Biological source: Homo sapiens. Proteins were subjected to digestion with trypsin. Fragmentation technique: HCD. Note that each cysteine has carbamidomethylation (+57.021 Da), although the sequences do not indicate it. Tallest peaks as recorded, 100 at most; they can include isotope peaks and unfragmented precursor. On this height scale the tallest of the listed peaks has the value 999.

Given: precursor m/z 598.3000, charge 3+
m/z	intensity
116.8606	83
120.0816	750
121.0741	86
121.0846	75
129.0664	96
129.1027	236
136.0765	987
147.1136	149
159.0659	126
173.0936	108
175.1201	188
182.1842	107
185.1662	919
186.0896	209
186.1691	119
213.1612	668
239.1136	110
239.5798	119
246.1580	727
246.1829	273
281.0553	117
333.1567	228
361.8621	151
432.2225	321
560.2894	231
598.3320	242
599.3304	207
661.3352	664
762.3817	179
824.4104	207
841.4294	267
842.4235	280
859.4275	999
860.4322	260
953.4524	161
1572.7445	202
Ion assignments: 175.1201 y1, 246.1580 y2, 432.2225 y4, 560.2894 y5, 661.3352 y6, 762.3817 y7, 859.4275 y8, 213.1612 b2, 841.4294 y8-H2O, 185.1662 a2, 186.0896 internal-QG, 120.0816 imm. F, 121.0846 imm. F isotope, 186.1691 a2 isotope, 860.4322 y8 isotope
Top hit: VLVDSSFGQ[Deamidated]PTTQGEAR, moderate, 65% / VLVDSSFGQPTTQGEAR at M+1, very low, 30%
Organism: Homo sapiens | Measured neutral mass: 1791.878 Da